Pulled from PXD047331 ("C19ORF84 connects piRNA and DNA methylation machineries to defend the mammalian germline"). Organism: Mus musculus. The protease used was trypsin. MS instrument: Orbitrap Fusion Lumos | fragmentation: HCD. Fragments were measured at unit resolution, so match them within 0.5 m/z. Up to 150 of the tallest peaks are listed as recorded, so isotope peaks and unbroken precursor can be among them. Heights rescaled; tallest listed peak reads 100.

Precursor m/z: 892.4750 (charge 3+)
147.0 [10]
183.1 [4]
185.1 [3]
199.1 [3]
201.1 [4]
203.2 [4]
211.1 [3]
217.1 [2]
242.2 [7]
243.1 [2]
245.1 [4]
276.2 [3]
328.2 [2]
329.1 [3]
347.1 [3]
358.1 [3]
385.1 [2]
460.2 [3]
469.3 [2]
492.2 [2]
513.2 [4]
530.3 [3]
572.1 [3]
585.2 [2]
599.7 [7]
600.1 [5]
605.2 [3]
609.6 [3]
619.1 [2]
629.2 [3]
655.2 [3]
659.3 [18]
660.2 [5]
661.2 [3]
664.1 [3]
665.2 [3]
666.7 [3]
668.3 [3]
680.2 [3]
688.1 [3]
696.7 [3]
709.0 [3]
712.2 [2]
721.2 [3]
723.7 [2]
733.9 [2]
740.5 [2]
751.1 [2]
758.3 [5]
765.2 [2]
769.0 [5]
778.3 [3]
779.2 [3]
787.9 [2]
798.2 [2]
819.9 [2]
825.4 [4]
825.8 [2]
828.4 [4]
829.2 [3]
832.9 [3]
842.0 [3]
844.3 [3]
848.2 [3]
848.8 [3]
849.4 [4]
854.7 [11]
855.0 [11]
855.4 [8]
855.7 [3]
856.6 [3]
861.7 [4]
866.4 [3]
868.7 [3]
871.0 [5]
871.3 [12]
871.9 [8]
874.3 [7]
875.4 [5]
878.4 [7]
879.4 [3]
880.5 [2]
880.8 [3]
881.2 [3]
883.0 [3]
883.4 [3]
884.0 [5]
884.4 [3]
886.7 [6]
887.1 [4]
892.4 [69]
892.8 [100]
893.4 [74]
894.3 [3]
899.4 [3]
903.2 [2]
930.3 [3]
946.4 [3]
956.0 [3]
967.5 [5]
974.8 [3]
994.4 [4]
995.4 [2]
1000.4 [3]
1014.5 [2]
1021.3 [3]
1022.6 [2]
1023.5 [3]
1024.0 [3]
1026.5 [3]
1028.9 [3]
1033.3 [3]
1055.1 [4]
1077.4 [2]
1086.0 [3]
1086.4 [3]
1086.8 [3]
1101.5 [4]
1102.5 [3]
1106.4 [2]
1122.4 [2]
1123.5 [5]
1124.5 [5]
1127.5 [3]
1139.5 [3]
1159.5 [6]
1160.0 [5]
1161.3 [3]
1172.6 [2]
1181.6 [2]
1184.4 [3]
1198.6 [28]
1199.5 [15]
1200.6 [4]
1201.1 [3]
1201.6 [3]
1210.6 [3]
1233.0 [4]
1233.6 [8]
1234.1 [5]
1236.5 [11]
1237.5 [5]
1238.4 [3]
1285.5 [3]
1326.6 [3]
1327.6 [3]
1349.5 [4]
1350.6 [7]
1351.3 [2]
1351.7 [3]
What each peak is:
147.0	y1 +K
347.1	y3 +AE
659.3	y6 +PQS
758.3	y7 +V
871.3	y8 +L
1000.4	y9 +E
1101.5	y10 +T
1198.6	y11 +P
1326.6	y12 +K
664.1	y12 2+
1159.5	y20 2+
855.0	y22 3+ +PF
211.1	b2 +LP
358.1	b3 +F
994.4	b8
1123.5	b9 +E
1236.5	b10 +L
1349.5	b11 +L
787.9	b13 2+ +KP
329.1	y3-H2O
1106.4	b9-NH3
183.1	a2
660.2	y6 iso1
995.4	b8 iso1
1102.5	y10 iso1
1124.5	b9 iso1
1199.5	y11 iso1
1237.5	b10 iso1
Peptide call: LPFFNM[Oxidation]LDELLKPTELVPQSAEK
Certainty: near certain, 99%
Lower-ranked matches: none in contention
Theoretical neutral mass: 2674.3928 Da
Matched intensity: 22%
From protein: E3 SUMO-protein ligase PIAS4 (Pias4, Q9JM05)
Organism: Mus musculus
Order not shown by the fragments: F4-D8, P18-S20, A21-E22